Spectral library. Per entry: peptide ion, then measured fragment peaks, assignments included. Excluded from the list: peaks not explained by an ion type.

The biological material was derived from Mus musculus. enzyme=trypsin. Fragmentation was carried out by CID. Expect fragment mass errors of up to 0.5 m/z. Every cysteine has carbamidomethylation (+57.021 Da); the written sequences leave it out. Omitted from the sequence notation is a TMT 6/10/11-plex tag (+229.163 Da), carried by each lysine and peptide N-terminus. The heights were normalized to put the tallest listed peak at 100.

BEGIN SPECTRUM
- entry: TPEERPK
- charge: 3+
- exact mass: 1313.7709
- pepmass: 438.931
No.	MZ	intensity	Ion
1	379.68	100	y4²⁺
2	557.12	43	b3
3	473.24	13	y2
4	421.62	12	b5²⁺
5	315.21	11	y3²⁺
6	558.06	8	b3 13C
7	433.00	7	precursor-H2O³⁺
8	492.76	5	y6²⁺
9	331.13	4	b1
10	376.31	4	y1
11	686.10	3	b4
12	237.18	3	y2²⁺
13	474.19	2	y2 13C
END SPECTRUM
Confidence: high